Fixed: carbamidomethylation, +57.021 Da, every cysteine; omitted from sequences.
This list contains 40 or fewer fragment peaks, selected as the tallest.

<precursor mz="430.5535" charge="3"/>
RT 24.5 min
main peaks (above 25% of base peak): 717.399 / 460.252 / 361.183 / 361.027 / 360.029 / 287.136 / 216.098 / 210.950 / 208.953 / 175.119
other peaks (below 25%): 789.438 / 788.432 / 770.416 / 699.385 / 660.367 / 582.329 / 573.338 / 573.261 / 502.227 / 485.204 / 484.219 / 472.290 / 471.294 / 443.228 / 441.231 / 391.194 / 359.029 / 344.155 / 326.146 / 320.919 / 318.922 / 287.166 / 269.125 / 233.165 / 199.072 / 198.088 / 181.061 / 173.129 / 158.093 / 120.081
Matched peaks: [(175.12, "y1 +R"), (361.18, "y3 +GE"), (460.25, "y4 +V"), (573.34, "y5 +L"), (660.37, "y6 +S"), (788.43, "y8 +AG"), (216.10, "b2 +SQ"), (287.14, "b3 +A"), (502.23, "b5 +SQ"), (573.26, "b6 +A"), (158.09, "y1-NH3"), (344.16, "y3-NH3"), (443.23, "y4-NH3"), (699.39, "y7-H2O"), (770.42, "y8-H2O"), (198.09, "b2-H2O"), (199.07, "b2-NH3"), (269.13, "b3-H2O"), (484.22, "b5-H2O"), (485.20, "b5-NH3")]
Best match: SQASQAGSLVGER [99%]

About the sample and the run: The sample was obtained from Homo sapiens. Precursor fragmentation: HCD.